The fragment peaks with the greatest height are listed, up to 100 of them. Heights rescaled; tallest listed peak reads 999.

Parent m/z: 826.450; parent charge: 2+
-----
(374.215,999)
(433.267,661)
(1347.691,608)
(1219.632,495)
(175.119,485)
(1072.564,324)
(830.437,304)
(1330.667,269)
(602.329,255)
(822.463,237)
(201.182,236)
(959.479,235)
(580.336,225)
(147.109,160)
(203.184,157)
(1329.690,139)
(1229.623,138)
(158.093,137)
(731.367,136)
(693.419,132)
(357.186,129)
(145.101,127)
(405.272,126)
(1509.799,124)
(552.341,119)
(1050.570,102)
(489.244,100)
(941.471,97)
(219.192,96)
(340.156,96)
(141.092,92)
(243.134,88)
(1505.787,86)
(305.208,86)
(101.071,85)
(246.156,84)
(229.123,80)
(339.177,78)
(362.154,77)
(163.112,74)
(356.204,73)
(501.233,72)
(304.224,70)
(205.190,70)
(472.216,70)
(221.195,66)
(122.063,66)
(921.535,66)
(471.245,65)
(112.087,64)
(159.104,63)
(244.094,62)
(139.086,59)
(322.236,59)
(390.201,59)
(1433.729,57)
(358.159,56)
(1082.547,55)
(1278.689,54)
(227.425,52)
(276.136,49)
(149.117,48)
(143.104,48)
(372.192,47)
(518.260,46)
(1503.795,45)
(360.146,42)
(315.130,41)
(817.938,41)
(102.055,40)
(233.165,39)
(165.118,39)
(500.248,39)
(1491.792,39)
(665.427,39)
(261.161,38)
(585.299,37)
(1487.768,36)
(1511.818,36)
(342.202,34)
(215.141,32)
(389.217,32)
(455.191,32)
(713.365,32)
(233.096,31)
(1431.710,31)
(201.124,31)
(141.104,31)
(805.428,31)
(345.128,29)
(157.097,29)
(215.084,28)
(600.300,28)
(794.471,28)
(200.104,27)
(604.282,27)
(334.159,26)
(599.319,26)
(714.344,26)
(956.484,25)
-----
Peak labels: {"374.215": "y3", "433.267": "b1", "1219.632": "y10", "175.119": "y1", "1072.564": "y9", "830.437": "y7", "602.329": "y5", "822.463": "b4", "959.479": "y8", "580.336": "b2", "158.093": "y1-NH3", "731.367": "y6", "693.419": "b3", "357.186": "y3-NH3", "405.272": "a1", "552.341": "a2", "1050.570": "b6", "489.244": "y4", "941.471": "y8-H2O", "243.134": "internal LE", "101.071": "Q immonium", "246.156": "y2", "356.204": "y3-H2O", "472.216": "y4-NH3", "921.535": "b5", "471.245": "internal LEVE", "112.087": "R-NH3 immonium", "244.094": "internal DQ", "390.201": "internal FLE", "358.159": "internal EVE", "1278.689": "b8", "372.192": "internal FLE-H2O", "315.130": "internal DQA", "817.938": "prec-NH3^2", "102.055": "E immonium", "233.165": "internal FL-CO", "665.427": "a3", "261.161": "internal FL", "585.299": "y5-NH3", "342.202": "internal LEV", "215.141": "internal LE-CO", "713.365": "y6-H2O", "794.471": "a4", "200.104": "internal QA", "714.344": "y6-NH3"}
Peptide candidates:
* (+304.21)-QFLEVELDQAR, 0.99
Mods: an iTRAQ 8-plex tag on the N-terminus
Molecular formula: C66[13C]7H118N19[15N]O23
Matched intensity: 61%
Bonds covered: 10 of 10
Residues the ladder does not order: none

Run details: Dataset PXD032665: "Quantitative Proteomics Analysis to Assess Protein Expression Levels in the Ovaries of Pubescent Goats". The sample was sourced from Capra hircus. Recorded for this sample: strain: Anhui white goat; material: ovary; itraq mix: prepubertal and pubertal ovaries. The proteins were cleaved with trypsin. Spectra were acquired on Q Exactive HF.